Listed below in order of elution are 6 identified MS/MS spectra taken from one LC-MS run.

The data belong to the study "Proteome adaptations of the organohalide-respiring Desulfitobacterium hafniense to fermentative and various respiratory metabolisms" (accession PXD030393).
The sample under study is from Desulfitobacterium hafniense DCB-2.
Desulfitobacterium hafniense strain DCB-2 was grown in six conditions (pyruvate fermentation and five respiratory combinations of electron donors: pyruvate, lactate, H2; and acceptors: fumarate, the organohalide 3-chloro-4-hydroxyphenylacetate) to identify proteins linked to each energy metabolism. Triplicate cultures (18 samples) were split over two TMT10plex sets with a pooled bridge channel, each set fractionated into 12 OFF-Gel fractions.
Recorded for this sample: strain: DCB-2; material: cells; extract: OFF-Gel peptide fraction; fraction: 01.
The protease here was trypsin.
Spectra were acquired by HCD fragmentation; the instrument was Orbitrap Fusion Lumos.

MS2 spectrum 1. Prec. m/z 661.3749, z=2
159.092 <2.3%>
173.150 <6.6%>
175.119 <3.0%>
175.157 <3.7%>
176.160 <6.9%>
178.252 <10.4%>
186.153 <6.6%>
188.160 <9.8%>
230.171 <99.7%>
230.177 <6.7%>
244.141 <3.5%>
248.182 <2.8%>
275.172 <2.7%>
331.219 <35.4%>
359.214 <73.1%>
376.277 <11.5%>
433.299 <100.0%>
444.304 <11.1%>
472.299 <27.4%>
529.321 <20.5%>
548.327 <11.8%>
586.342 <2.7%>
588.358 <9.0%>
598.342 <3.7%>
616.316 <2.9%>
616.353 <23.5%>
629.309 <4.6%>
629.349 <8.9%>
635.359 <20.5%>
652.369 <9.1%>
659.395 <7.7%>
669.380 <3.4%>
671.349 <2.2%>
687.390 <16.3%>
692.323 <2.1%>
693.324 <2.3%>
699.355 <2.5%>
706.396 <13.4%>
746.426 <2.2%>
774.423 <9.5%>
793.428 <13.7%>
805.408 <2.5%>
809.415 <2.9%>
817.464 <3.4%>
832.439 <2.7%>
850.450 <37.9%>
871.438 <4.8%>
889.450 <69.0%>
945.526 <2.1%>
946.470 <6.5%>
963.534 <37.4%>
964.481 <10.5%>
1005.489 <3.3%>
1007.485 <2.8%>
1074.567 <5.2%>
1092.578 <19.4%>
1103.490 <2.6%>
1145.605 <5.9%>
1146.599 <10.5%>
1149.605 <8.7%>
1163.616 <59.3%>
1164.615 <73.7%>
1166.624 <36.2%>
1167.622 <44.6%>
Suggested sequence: (+229.16)-ELGSASDGK(+229.16)
Conf.: 99%
Calculated monoisotopic mass: 1320.7291 Da | Bond coverage: 8 of 8 | Organism: Desulfitobacterium hafniense | Measured neutral mass: 1320.735 Da | Order not shown by the fragments: none
Assigned peaks:
- 433.299: y2
- 230.171: tag ion
- 359.214: b1
- 889.450: b7
- 850.450: y7
- 963.534: y8
- 331.219: a1
- 472.299: b2
- 616.353: b4
- 529.321: b3
- 635.359: y4
- 687.390: b5
- 793.428: y6
- 706.396: y5
- 548.327: y3
- 376.277: y1
- 444.304: a2
- 774.423: b6
- 652.369: prec-H2O 2+
- 588.358: a4
- 659.395: a5
- 946.470: b8
- 871.438: b7-H2O
- 598.342: b4-H2O
- 669.380: b5-H2O
- 832.439: y7-H2O
- 746.426: a6
- 945.526: y8-H2O

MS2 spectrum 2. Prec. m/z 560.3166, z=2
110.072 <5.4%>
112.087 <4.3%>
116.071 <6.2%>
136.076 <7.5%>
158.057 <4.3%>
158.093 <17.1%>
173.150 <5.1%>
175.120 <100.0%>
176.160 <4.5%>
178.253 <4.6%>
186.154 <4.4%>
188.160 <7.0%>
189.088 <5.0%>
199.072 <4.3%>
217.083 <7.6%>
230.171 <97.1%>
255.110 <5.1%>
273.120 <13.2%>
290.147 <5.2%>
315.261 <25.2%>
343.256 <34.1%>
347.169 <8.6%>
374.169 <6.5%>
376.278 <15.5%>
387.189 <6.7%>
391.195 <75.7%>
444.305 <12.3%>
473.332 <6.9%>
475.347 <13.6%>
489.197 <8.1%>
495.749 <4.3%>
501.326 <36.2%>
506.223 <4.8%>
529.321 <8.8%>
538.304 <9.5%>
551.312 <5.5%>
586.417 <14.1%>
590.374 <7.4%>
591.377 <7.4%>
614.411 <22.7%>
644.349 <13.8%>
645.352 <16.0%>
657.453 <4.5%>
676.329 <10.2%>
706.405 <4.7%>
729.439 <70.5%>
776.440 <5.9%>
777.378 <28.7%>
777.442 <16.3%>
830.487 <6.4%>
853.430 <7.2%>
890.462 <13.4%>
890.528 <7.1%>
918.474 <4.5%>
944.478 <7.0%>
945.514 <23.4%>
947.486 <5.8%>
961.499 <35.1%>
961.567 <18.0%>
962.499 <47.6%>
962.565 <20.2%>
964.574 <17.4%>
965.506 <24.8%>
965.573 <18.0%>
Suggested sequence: (+229.16)-LTGIDTDR
Conf.: 99%
Calculated monoisotopic mass: 1118.6134 Da | Bond coverage: 7 of 7 | Organism: Desulfitobacterium hafniense | Measured neutral mass: 1118.619 Da | Order not shown by the fragments: none
Assigned peaks:
- 175.120: y1
- 230.171: tag ion
- 391.195: y3
- 729.439: b5
- 501.326: b3
- 343.256: b1
- 777.378: y7
- 315.261: a1
- 945.514: b7
- 614.411: b4
- 158.093: y1-NH3
- 586.417: a4
- 273.120: y2-NH3
- 444.305: b2
- 676.329: y6
- 489.197: y4-NH3
- 217.083: internal-DT
- 473.332: a3
- 387.189: internal-TGID
- 374.169: y3-NH3
- 830.487: b6
- 551.312: prec-H2O 2+
- 290.147: y2
- 189.088: internal-DT-CO
- 506.223: y4
- 199.072: internal-DT-H2O
- 112.087: Imm-R-NH3

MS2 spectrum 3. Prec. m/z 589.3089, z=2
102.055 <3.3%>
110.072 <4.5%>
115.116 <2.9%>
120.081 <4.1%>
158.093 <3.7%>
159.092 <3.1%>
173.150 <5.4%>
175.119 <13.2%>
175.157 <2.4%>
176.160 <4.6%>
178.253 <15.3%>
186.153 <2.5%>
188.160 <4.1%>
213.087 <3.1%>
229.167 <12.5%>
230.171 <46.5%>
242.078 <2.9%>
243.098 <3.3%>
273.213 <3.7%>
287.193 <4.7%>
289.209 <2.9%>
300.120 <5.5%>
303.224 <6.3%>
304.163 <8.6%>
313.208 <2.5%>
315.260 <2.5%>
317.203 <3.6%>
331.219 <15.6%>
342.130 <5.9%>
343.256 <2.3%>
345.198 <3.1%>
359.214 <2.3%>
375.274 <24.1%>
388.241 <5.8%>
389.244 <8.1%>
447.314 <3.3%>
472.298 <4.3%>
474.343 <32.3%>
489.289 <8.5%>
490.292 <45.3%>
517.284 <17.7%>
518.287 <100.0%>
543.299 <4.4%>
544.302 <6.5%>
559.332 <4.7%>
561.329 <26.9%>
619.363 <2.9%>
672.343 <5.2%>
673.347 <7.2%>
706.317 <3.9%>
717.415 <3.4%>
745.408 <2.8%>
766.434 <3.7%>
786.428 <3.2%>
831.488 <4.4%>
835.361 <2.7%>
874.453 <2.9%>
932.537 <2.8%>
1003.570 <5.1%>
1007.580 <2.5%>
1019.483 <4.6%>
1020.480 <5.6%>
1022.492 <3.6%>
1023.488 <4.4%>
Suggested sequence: (+229.16)-LESWEER
Conf.: 90%
Calculated monoisotopic mass: 1176.5978 Da | Bond coverage: 6 of 6 | Organism: Desulfitobacterium hafniense | Measured neutral mass: 1176.603 Da | Order not shown by the fragments: none
Assigned peaks:
- 230.171: tag ion
- 175.119: y1
- 304.163: y2
- 559.332: b3
- 472.298: b2
- 706.317: y5
- 158.093: y1-NH3
- 717.415: a4
- 102.055: Imm-E
- 159.092: Imm-W
- 874.453: b5
- 745.408: b4
- 835.361: y6
- 315.260: a1
- 343.256: b1

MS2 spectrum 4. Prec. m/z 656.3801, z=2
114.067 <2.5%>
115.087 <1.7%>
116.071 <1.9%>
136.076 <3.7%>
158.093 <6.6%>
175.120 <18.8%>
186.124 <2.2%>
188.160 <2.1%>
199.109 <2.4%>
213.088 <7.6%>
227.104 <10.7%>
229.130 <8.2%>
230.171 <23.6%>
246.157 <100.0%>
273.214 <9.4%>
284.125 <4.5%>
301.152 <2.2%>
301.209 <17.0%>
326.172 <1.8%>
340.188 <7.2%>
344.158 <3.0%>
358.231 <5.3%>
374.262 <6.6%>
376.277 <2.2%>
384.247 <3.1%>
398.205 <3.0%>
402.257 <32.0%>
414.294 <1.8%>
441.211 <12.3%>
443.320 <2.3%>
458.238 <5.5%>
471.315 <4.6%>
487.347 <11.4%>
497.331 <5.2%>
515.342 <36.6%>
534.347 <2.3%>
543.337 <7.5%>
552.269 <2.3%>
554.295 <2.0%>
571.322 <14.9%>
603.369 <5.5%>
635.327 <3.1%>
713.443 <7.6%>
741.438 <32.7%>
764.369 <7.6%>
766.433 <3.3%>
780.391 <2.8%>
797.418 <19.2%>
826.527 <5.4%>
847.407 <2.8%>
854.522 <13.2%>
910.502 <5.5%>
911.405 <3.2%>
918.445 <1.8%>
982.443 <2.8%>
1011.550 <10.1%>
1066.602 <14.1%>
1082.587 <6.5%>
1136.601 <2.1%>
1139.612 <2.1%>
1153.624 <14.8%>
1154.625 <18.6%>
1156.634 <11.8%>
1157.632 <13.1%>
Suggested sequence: (+229.16)-ATLPELPDAR
Conf.: 99%
Calculated monoisotopic mass: 1310.7397 Da | Bond coverage: 7 of 9 | Organism: Desulfitobacterium hafniense | Measured neutral mass: 1310.746 Da | Order not shown by the fragments: P4-E5, P7-D8
Assigned peaks:
- 246.157: y2
- 515.342: b3
- 741.438: b5
- 402.257: b2
- 230.171: tag ion
- 797.418: y7
- 175.120: y1
- 301.209: b1
- 571.322: y5
- 1066.602: b8
- 854.522: b6
- 441.211: y4-NH3
- 487.347: a3
- 227.104: internal-PE
- 1011.550: y9
- 273.214: a1
- 229.130: y2-NH3
- 713.443: a5
- 213.088: internal-PD
- 340.188: internal-LPE
- 158.093: y1-NH3
- 374.262: a2
- 458.238: y4
- 910.502: y8
- 826.527: a6
- 497.331: b3-H2O
- 284.125: internal-PDA
- 384.247: b2-H2O
- 344.158: y3-NH3
- 780.391: y7-NH3
- 199.109: internal-PE-CO
- 552.269: internal-PELPD
- 554.295: y5-NH3
- 326.172: internal-LPD

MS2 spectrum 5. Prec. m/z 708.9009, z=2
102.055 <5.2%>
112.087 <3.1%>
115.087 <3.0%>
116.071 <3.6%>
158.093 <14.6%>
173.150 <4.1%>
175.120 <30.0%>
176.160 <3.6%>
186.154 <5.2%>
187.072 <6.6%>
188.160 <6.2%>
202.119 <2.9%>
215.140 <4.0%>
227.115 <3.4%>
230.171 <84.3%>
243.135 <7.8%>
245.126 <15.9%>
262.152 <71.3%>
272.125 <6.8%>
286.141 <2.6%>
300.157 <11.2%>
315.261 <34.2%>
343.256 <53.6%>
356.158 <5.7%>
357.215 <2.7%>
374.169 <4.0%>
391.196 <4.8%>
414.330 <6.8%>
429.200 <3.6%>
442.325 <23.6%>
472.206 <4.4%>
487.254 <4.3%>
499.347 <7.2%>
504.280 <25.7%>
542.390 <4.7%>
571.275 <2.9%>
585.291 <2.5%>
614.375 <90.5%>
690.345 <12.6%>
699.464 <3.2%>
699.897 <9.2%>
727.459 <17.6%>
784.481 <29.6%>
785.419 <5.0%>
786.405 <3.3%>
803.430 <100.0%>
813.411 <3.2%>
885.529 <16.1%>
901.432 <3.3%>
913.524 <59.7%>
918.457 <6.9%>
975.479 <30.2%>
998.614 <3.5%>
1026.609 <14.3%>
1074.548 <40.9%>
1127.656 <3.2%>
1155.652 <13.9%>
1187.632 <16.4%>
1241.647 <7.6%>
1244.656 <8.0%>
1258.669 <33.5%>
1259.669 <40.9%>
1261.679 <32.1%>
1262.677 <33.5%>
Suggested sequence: (+229.16)-LVGDIGELESR
Conf.: 99%
Calculated monoisotopic mass: 1415.7823 Da | Bond coverage: 10 of 10 | Organism: Desulfitobacterium hafniense | Measured neutral mass: 1415.787 Da | Order not shown by the fragments: none
Assigned peaks:
- 803.430: y7
- 614.375: b4
- 230.171: tag ion
- 262.152: y2
- 913.524: b7
- 343.256: b1
- 1074.548: y10
- 315.261: a1
- 975.479: y9
- 175.120: y1
- 784.481: b6
- 504.280: y4
- 442.325: b2
- 727.459: b5
- 885.529: a7
- 245.126: y2-NH3
- 158.093: y1-NH3
- 1026.609: b8
- 1155.652: b9
- 690.345: y6
- 300.157: internal-IGE
- 699.897: prec-H2O 2+
- 243.135: internal-EL
- 499.347: b3
- 918.457: y8
- 272.125: internal-VGD
- 414.330: a2
- 187.072: internal-GE
- 102.055: Imm-E
- 785.419: y7-H2O
- 391.196: y3
- 487.254: y4-NH3
- 215.140: internal-EL-CO
- 374.169: y3-NH3
- 429.200: internal-GELE
- 998.614: a8
- 901.432: y8-NH3
- 786.405: y7-NH3
- 699.464: a5
- 1127.656: a9
- 112.087: Imm-R-NH3
- 286.141: internal-GDI

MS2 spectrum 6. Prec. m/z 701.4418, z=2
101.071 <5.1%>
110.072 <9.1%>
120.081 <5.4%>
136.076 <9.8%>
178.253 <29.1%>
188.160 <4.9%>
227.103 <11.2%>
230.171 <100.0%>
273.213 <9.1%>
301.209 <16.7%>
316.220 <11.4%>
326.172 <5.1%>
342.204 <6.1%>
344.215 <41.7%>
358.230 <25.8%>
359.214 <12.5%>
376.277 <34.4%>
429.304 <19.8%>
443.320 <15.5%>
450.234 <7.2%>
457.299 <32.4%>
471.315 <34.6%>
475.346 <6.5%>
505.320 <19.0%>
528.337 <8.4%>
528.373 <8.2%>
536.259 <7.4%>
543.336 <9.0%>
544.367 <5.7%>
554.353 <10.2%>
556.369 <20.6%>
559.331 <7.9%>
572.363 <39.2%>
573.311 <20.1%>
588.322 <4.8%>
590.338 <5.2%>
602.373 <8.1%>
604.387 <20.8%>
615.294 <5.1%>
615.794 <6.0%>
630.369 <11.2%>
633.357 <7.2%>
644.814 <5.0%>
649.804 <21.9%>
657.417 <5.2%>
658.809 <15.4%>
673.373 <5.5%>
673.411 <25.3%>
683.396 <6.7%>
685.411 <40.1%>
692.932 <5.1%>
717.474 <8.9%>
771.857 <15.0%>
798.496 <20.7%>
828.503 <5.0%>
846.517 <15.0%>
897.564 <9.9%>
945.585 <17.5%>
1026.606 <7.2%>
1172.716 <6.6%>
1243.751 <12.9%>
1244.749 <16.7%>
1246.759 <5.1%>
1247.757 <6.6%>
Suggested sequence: (+229.16)-NIVEIVEK(+229.16)
Conf.: 99%
Calculated monoisotopic mass: 1400.8645 Da | Bond coverage: 7 of 7 | Organism: Desulfitobacterium hafniense | Measured neutral mass: 1400.869 Da | Order not shown by the fragments: none
Assigned peaks:
- 230.171: tag ion
- 344.215: b1
- 685.411: b4
- 376.277: y1
- 457.299: b2
- 604.387: y3
- 798.496: b5
- 556.369: b3
- 429.304: a2
- 505.320: y2
- 945.585: y6
- 846.517: y5
- 316.220: a1
- 897.564: b6
- 717.474: y4
- 528.373: a3
- 1026.606: b7
- 342.204: internal-IVE
- 657.417: a4
- 692.932: prec-NH3 2+
- 828.503: y5-H2O